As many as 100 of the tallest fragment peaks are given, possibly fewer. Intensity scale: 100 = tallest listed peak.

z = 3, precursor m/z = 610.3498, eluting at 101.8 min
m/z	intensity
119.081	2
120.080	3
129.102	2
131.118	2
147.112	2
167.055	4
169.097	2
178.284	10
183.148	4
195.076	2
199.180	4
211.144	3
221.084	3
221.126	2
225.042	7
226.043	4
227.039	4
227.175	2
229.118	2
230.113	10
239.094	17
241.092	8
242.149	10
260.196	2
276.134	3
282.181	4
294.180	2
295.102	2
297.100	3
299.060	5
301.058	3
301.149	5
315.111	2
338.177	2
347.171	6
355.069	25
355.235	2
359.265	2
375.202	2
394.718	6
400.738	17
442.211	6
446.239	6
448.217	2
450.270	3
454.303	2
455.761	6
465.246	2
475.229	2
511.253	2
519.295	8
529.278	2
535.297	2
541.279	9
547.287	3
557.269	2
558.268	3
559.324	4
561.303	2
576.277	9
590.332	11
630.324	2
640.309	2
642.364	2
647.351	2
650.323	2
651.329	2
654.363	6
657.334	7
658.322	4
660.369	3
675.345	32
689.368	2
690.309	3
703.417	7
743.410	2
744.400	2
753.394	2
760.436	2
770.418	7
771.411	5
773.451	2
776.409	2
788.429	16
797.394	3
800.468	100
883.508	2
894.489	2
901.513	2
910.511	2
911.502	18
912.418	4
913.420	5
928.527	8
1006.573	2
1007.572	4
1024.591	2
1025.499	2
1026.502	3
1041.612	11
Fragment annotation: 120.080 [F immonium] | 129.102 [y(1)-H2O] | 147.112 [y(1)] | 183.148 [int PL-CO] | 199.180 [int LL-CO] | 211.144 [int PL] | 227.175 [int LL] | 230.113 [b(2)] | 242.149 [int LQ] | 260.196 [y(2)] | 276.134 [int FQ] | 282.181 [int PLA] | 301.149 [b(3)] | 347.171 [int QAF] | 355.235 [int LLQ] | 359.265 [y(3)] | 375.202 [int FQV] | 400.738 [y(7)^2+] | 442.211 [int PLAC[Carbamidomethyl]] | 446.239 [int AFQV] | 448.217 [b(4)] | 454.303 [int QVLL] | 475.229 [int QAFQ] | 519.295 [y(4)] | 541.279 [int PLAC[Carbamidomethyl]V] | 558.268 [b(5)-H2O] | 576.277 [b(5)] | 590.332 [y(5)] | 647.351 [a(6)] | 654.363 [int PLAC[Carbamidomethyl]VL] | 657.334 [b(6)-H2O] | 658.322 [b(6)-NH3] | 675.345 [b(6)] | 703.417 [y(6)] | 760.436 [a(7)] | 770.418 [b(7)-H2O] | 788.429 [b(7)] | 800.468 [y(7)] | 883.508 [b(8)-H2O] | 901.513 [b(8)] | 911.502 [y(8)-NH3] | 928.527 [y(8)] | 1024.591 [y(9)-NH3] | 1041.612 [y(9)]
Proposed sequence: TQAFQVLLQPLAC[Carbamidomethyl]VLK
Match probability: 99%
Could also be: none
PTMs: carbamidomethylation on C13 | Theoretical neutral mass: 1828.0281 Da | Matched intensity: 64% | Cleavages seen: 14 of 15 | From protein: Integrator complex assembly factor BRAT1 (BRAT1, Q6PJG6) | Species: Homo sapiens | Residues whose order the peaks leave open: T1-Q2

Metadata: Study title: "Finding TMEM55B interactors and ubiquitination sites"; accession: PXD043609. This one is from Homo sapiens. Sample details: strain: U2OS; material: cells; genotype: overexpression of TMEM55B-GFP; extract: GFP immunoprecipitation, gel bands. The digest was prepared with trypsin. Recorded with HCD fragmentation (instrument: Orbitrap Fusion Lumos).